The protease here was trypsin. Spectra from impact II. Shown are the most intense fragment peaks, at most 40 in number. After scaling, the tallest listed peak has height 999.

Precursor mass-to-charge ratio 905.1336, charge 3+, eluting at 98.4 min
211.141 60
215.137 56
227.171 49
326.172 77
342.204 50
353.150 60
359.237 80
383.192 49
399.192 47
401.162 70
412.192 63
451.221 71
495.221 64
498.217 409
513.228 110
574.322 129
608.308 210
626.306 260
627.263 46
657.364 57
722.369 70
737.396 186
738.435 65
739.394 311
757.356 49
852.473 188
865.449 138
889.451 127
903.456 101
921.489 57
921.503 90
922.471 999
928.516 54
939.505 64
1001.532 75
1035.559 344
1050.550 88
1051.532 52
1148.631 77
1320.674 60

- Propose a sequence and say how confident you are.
  * NPAETLLLSEPLDGDLLGQYSQLAR - 99%

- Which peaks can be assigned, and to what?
  y3	359.237
y5	574.322
y6	737.396
y7	865.449
y8	922.471
y9	1035.559
y10	1148.631
y12	1320.674
b5	513.228
b6	626.306
b7	739.394
b8	852.473
b9	939.505
y3-17	342.204
b5-18	495.221
b6-18	608.308
b7-17	722.369
b9-18	921.503
b10-18	1050.550
b10-17	1051.532
int. PL	211.141
int. TL	215.137
int. LL	227.171
int. PLDG	383.192
int. LDGD	401.162
int. PLDGD	498.217

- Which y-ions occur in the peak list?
  y3, y5, y6, y7, y8, y9, y10 and y12.

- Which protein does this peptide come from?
  Deaminated glutathione amidase (Nit1, Q7TQ94), residues 95 to 119.

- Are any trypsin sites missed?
  None present.

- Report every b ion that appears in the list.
  b5, b6, b7, b8 and b9.